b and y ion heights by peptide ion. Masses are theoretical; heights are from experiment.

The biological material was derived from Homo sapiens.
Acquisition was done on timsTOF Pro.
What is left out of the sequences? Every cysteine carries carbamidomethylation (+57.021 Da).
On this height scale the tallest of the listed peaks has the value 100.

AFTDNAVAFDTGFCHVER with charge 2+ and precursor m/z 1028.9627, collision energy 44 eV
pk 304.162 39 (y2)
pk 540.289 60 (y4)
pk 549.230 64 (b5)
pk 620.267 63 (b6)
pk 700.320 43 (y5)
pk 719.336 34 (b7)
pk 790.373 31 (b8)
pk 904.409 30 (y7)
pk 1005.457 91 (y8)
pk 1120.484 100 (y9)
pk 1153.516 46 (b11)
pk 1267.552 29 (y10)
pk 1338.590 89 (y11)
pk 1508.695 59 (y13)

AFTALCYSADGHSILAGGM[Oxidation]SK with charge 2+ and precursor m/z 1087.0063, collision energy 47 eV
pk 391.198 50 (b4)
pk 438.202 58 (y4)
pk 495.223 72 (y5)
pk 504.282 91 (b5)
pk 566.260 70 (y6)
pk 679.344 13 (y7)
pk 792.428 13 (y8)
pk 827.376 14 (b7)
pk 879.460 55 (y9)
pk 914.408 62 (b8)
pk 1016.519 53 (y10)
pk 1073.541 26 (y11)
pk 1188.568 84 (y12)
pk 1346.637 100 (y14)

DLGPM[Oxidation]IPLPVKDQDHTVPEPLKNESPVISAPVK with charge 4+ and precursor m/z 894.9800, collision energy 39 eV
pk 286.140 56 (b3)
pk 343.234 79 (y3)
pk 449.274 63 (y9++)
pk 501.303 55 (y5)
pk 530.228 43 (b5)
pk 570.817 70 (y11++)
pk 614.387 60 (y6)
pk 634.864 21 (y12++)
pk 643.312 68 (b6)
pk 739.932 40 (y14++)
pk 740.365 35 (b7)
pk 804.454 50 (y15++)
pk 810.508 60 (y8)
pk 852.980 100 (y16++)
pk 853.449 33 (b8)
pk 887.446 45 (b16++)
pk 897.540 52 (y9)
pk 902.514 57 (y17++)
pk 936.980 22 (b17++)
pk 1026.583 38 (y10)
pk 1050.027 41 (b19++)
pk 1140.626 68 (y11)
pk 1155.096 78 (b21++)
pk 1200.624 19 (y22++)
pk 1219.143 74 (b22++)
pk 1268.721 29 (y12)
pk 1362.732 40 (y25++)
pk 1420.750 48 (b13)

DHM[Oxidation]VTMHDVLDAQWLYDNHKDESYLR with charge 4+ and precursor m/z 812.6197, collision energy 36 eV
pk 253.093 33 (b2)
pk 400.129 30 (b3)
pk 434.676 42 (b7++)
pk 492.189 100 (b8++)
pk 499.197 24 (b4)
pk 524.265 22 (y8++)
pk 538.298 5 (y4)
pk 541.723 40 (b9++)
pk 581.286 11 (y9++)
pk 598.265 43 (b10++)
pk 600.245 44 (b5)
pk 638.799 26 (y10++)
pk 655.779 30 (b11++)
pk 667.341 23 (y5)
pk 691.297 26 (b12++)
pk 720.331 37 (y11++)
pk 731.285 25 (b6)
pk 755.327 20 (b13++)
pk 776.873 26 (y12++)
pk 782.368 18 (y6)
pk 868.344 12 (b7)
pk 869.913 40 (y13++)
pk 910.463 18 (y7)
pk 933.942 26 (y14++)
pk 969.461 29 (y15++)
pk 986.440 24 (b16++)
pk 1026.974 30 (y16++)
pk 1082.439 6 (b9)
pk 1083.516 22 (y17++)
pk 1133.050 26 (y18++)
pk 1190.564 27 (y19++)
pk 1195.523 19 (b10)
pk 1259.093 13 (y20++)

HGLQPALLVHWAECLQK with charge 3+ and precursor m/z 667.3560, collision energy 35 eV
pk 195.088 32 (b2)
pk 218.619 36 (b4++)
pk 267.145 29 (b5++)
pk 275.171 20 (y2)
pk 302.664 22 (b6++)
pk 308.172 56 (b3)
pk 359.206 31 (b7++)
pk 388.255 28 (y3)
pk 415.748 26 (b8++)
pk 436.230 100 (b4)
pk 465.282 29 (b9++)
pk 467.726 9 (y7++)
pk 533.283 29 (b5)
pk 533.811 49 (b10++)
pk 536.256 85 (y8++)
pk 548.286 35 (y4)
pk 585.790 21 (y9++)
pk 604.320 37 (b6)
pk 626.851 42 (b11++)
pk 642.332 20 (y10++)
pk 662.370 27 (b12++)
pk 677.329 19 (y5)
pk 698.874 37 (y11++)
pk 717.404 54 (b7)
pk 726.891 29 (b13++)
pk 748.366 67 (y6)
pk 782.919 33 (y13++)
pk 806.906 28 (b14++)
pk 830.488 49 (b8)
pk 863.448 24 (b15++)
pk 903.490 17 (y15++)
pk 927.478 41 (b16++)
pk 929.557 37 (b9)
pk 932.001 29 (y16++)
pk 934.445 27 (y7)
pk 1066.616 24 (b10)
pk 1071.504 37 (y8)
pk 1170.572 4 (y9)
pk 1452.775 16 (b13)

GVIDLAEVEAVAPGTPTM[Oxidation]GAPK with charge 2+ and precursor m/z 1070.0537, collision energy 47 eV
pk 244.166 57 (y2)
pk 270.181 50 (b3)
pk 372.224 24 (y4)
pk 385.208 42 (b4)
pk 498.292 10 (b5)
pk 569.329 21 (b6)
pk 698.372 49 (b7)
pk 717.360 59 (y7)
pk 797.440 66 (b8)
pk 818.408 72 (y8)
pk 875.429 13 (y9)
pk 926.483 44 (b9)
pk 972.482 100 (y10)
pk 997.520 86 (b10)
pk 1043.519 71 (y11)
pk 1096.589 30 (b11)
pk 1142.587 45 (y12)
pk 1167.626 11 (b12)
pk 1213.625 25 (y13)
pk 1342.667 19 (y14)
pk 1441.736 49 (y15)
pk 1570.778 10 (y16)

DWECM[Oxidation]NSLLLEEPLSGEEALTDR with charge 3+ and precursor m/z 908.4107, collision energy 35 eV
pk 290.146 66 (y2)
pk 302.114 36 (b2)
pk 391.194 41 (y3)
pk 431.156 17 (b3)
pk 504.278 21 (y4)
pk 575.315 25 (y5)
pk 591.187 33 (b4)
pk 594.299 100 (y11++)
pk 658.820 45 (y12++)
pk 704.357 59 (y6)
pk 723.341 54 (y13++)
pk 738.222 19 (b5)
pk 779.883 48 (y14++)
pk 833.400 39 (y7)
pk 836.425 32 (y15++)
pk 852.265 48 (b6)
pk 890.421 45 (y8)
pk 892.967 59 (y16++)
pk 939.297 46 (b7)
pk 977.453 57 (y9)
pk 1052.381 48 (b8)
pk 1067.023 30 (y19++)
pk 1090.537 15 (y10)
pk 1147.038 42 (y20++)
pk 1165.465 28 (b9)
pk 1187.590 58 (y11)
pk 1211.559 45 (y21++)
pk 1278.549 45 (b10)
pk 1316.633 21 (y12)
pk 1407.592 17 (b11)
pk 1445.675 17 (y13)
pk 1536.635 36 (b12)

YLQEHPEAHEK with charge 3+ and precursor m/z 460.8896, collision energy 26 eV
pk 405.213 27 (b3)
pk 413.214 33 (y3)
pk 424.206 14 (y7++)
pk 484.251 37 (y4)
pk 488.728 17 (y8++)
pk 552.757 40 (y9++)
pk 553.257 49 (b9++)
pk 609.299 31 (y10++)
pk 613.294 14 (y5)
pk 710.347 100 (y6)
pk 847.406 20 (y7)
pk 976.448 14 (y8)

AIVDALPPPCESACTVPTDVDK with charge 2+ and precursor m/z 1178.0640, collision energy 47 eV
pk 399.224 100 (b4)
pk 470.261 65 (b5)
pk 583.345 55 (b6)
pk 674.336 96 (y6)
pk 680.398 66 (b7)
pk 773.404 62 (y7)
pk 874.452 55 (y8)
pk 1034.482 45 (y9)
pk 1681.792 12 (b16)

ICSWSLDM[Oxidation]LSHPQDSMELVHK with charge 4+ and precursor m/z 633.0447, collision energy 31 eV
pk 274.122 39 (b2)
pk 284.172 33 (y2)
pk 361.154 38 (b3)
pk 378.707 44 (y6++)
pk 383.240 75 (y3)
pk 422.223 72 (y7++)
pk 496.324 34 (y4)
pk 547.233 54 (b4)
pk 592.292 100 (y10++)
pk 625.367 38 (y5)
pk 634.265 32 (b5)
pk 660.822 63 (y11++)
pk 704.338 37 (y12++)
pk 747.349 47 (b6)
pk 756.407 35 (y6)
pk 760.880 37 (y13++)
pk 834.398 56 (y14++)
pk 843.439 26 (y7)
pk 843.866 42 (b14++)
pk 862.376 8 (b7)
pk 887.382 34 (b15++)
pk 891.911 17 (y15++)
pk 948.453 36 (y16++)
pk 958.466 37 (y8)
pk 991.969 57 (y17++)
pk 1085.009 32 (y18++)
pk 1086.525 40 (y9)
pk 1122.496 36 (b9)
pk 1123.500 7 (b19++)
pk 1183.578 42 (y10)
pk 1320.636 19 (y11)